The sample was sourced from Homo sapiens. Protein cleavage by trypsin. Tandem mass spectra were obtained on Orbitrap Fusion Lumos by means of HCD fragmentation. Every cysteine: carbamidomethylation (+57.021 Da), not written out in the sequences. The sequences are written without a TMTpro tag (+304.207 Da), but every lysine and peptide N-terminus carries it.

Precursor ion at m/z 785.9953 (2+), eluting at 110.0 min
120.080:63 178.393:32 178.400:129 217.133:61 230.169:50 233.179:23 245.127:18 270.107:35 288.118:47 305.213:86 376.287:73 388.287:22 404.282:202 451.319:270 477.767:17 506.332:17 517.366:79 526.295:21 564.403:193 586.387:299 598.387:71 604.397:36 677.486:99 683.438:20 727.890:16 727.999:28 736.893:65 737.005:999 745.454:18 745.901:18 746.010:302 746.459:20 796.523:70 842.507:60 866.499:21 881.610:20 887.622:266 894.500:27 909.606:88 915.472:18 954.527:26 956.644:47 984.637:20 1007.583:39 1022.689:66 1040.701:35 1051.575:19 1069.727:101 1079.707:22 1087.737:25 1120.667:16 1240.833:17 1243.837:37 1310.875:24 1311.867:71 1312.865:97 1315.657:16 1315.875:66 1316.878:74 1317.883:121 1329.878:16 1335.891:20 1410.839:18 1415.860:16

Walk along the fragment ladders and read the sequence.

The precursor appears at m/z 785.9953 with charge 2+; its neutral mass is 1569.976 Da.

y ladder as read from the C-terminus, with water plus a proton (19.018) as the base:
y1 451.319: +432.301 = K(+304.21)
y2 564.403: +113.084 = L/I
y3 677.486: +113.083 = L/I
y5 887.622: +210.136 = possibly L/I + P (order not shown)
What is left from the last y ion to MH+: 683.36 = an unassigned stretch

With a proton (1.007) as the starting point, the b ladder from the N-terminus reads:
b1 404.282: +403.275 = V with the terminal +304.21
b2 517.366: +113.084 = L/I
b 894.500: +377.134 = an unassigned stretch
b 1007.583: +113.083 = L/I
b 1120.667: +113.084 = L/I
Last b ion to whole peptide (MH+, less water): 432.31 = K(+304.21)

Joining the ladders at b 517.366 and y 887.622: 167.00 = S(+79.97)

Together the steps give VLS(ph)<210.136>LLK, with each open stretch written as its mass. L is written for L/I.

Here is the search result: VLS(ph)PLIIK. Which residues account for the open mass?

210.136 = PL (calculated 210.137)
The whole peptide comes to 1569.976 Da, against 1569.976 measured.

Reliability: very strong, 99%
Matched peaks:
737.005,prec-H3PO4²⁺
586.387,b3-H3PO4
451.319,y1
887.622,y5
404.282,b1
564.403,y2
1069.727,y7-H3PO4
677.486,y3
909.606,b6-H3PO4
305.213,whole tag
517.366,b2
376.287,a1
796.523,b5-H3PO4
1022.689,b7-H3PO4
956.644,y6-H3PO4
1007.583,b6
894.500,b5
683.438,b4-H3PO4
1120.667,b7